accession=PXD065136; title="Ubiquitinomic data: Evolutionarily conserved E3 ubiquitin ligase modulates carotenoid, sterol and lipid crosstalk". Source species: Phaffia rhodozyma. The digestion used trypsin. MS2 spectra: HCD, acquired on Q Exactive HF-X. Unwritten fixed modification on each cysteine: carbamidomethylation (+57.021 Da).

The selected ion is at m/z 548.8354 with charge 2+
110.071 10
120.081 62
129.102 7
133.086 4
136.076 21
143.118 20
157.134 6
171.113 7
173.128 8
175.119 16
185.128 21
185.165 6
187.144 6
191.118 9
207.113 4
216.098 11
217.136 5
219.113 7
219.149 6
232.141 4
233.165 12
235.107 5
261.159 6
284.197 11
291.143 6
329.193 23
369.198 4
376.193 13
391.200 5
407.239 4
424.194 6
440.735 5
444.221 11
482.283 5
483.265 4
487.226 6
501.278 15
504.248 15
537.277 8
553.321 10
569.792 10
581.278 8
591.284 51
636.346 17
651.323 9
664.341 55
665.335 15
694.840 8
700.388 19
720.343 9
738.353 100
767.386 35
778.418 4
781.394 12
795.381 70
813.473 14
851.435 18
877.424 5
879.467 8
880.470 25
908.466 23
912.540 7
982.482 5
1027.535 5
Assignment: IAVLFALHGR (prob. 99%)
Modifications: none; Theoretical neutral mass: 1095.6553 Da; Intensity explained: 20%; Bonds covered: 8 of 9; Protein: Uncharacterized protein (A0A0F7SGA6); Position in protein: 26-35; Organism: Phaffia rhodozyma; Measured neutral mass: 1095.656 Da; Order taken from the database: I1-A2
Ions assigned: imm. H 110.071; imm. F 120.081; a_2 157.134; y_1 175.119; b_2 185.128; y_2 232.141; b_3 284.197; y_3 369.198; y_7^2+ 407.239; y_4 482.283; y_5 553.321; y_6 700.388; y_7 813.473; y_8 912.540